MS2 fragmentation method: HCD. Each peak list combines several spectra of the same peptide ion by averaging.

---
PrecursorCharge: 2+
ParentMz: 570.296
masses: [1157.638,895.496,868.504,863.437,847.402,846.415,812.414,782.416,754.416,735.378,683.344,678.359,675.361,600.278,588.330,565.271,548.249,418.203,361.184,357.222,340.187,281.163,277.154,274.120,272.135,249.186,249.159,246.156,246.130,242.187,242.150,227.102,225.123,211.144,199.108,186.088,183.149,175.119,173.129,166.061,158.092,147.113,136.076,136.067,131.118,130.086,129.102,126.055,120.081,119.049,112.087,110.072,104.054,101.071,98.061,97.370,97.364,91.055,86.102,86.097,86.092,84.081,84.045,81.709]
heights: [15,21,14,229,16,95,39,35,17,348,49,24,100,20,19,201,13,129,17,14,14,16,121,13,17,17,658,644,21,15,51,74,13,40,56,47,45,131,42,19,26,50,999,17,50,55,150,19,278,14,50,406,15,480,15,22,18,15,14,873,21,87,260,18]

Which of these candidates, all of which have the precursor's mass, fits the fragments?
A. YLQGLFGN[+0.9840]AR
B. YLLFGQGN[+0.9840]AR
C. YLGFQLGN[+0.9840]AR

It's A: YLQGLFGN[+0.9840]AR.

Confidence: 0.99
Peak annotations: 136.076 = imm. Y | 86.097 = imm. L/I | 249.159 = a2 | 246.156 = y2 | 101.071 = imm. Q | 735.378 = y7 | 120.081 = imm. F | 84.045 = imm. Q-NH3 | 863.437 = y8 | 565.271 = y5 | 175.119 = y1 | 418.203 = y4 | 277.154 = b2 | 846.415 = y8-NH3 | 242.150 = LQ internal | 112.087 = imm. R-NH3 | 186.088 = QG internal | 158.092 = y1-NH3 | 678.359 = y6 | 361.184 = y3 | 548.249 = y5-NH3